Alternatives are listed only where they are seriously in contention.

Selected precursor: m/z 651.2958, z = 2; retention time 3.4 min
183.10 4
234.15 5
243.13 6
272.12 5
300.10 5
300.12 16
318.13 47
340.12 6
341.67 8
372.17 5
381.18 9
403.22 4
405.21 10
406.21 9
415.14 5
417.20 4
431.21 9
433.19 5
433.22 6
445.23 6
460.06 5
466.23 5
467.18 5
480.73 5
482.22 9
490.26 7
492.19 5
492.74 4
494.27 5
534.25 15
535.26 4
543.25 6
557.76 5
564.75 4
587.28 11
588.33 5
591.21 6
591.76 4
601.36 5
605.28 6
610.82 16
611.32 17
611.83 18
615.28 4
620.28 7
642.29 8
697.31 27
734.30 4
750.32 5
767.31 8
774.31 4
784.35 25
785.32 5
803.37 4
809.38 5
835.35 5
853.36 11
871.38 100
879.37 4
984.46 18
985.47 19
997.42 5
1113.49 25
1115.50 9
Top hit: TSEISSYEGNSK (99%)
Mods: none
Chemical formula: C53H84N14O24
Theoretical neutral mass: 1300.5783 Da
Mass error: -1.0 ppm
Share of listed intensity explained: 59%
Protein match: Copper amine oxidase-like domain-containing protein (Cthe_1912, A3DGQ2)
Measured neutral mass: 1300.577 Da
Residues whose order the peaks leave open: T1-S2, G9-N10, S11-K12
Fragment ions: y2 at 234.15; y4 at 405.21; y5 at 534.25; y6 at 697.31; y7 at 784.35; y8 at 871.38; y9 at 984.46; y9++ at 492.74; y10 at 1113.49; b3 at 318.13; b4 at 431.21; b6 at 605.28; y7-NH3 at 767.31; y8-H2O at 853.36; y11-H2O++ at 591.76; b3-H2O at 300.12; b7-H2O at 750.32; b8-H2O at 879.37; a4 at 403.22; prec-H2O++ at 642.29; internal EI at 243.13; internal SEIS at 417.20; y9 isotope at 985.47

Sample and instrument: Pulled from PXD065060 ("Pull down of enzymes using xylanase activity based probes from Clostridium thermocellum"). Source species: Acetivibrio thermocellus DSM 2360. Conditions of this sample: strain: DSM 2360; material: secretome; medium: MTC medium with cellobiose. Cleaved with trypsin. Analysis was carried out on timsTOF HT.